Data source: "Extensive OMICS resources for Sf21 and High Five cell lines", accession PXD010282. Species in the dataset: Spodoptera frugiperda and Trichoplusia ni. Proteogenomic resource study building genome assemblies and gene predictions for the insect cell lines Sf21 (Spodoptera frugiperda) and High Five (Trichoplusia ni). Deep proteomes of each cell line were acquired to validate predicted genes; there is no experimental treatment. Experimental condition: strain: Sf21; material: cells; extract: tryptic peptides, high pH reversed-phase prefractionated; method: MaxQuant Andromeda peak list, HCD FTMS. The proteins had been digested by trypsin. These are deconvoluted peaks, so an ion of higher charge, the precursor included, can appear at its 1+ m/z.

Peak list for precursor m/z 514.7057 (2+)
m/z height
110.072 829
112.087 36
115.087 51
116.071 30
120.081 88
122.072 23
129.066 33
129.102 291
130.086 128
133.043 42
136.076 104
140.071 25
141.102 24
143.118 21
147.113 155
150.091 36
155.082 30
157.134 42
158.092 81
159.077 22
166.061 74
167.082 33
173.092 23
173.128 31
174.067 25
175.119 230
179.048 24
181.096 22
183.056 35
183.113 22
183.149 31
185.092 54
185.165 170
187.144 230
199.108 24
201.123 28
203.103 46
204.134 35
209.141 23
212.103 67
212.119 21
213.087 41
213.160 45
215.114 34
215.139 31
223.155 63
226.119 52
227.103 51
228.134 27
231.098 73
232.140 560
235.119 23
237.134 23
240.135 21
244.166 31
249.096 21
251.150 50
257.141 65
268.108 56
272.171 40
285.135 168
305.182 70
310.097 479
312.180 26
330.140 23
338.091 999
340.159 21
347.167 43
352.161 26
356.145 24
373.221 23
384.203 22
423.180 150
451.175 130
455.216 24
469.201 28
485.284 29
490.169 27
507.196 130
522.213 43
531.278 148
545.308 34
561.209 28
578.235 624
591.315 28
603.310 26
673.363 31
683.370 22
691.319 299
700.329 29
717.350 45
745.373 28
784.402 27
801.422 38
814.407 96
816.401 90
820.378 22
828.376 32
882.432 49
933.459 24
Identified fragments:
175.12 y1
232.14 y2
347.17 y3
507.20 y4
578.24 y5
691.32 y6
828.38 y7
338.09 b3
451.18 b4
522.21 b5
158.09 y1-NH3
215.11 y2-NH3
330.14 y3-NH3
490.17 y4-NH3
561.21 y5-NH3
310.10 a3
423.18 a4
223.16 int(HI-CO)
251.15 int(HI)
110.07 H immonium
112.09 R-NH3 immonium
133.04 C(cam) immonium
Best match: C(+39.99)GHIAC(+57.02)DGR
Chance of being right: 0.75
Other candidates: other (0.25)
Precursor neutral mass: 1027.397 Da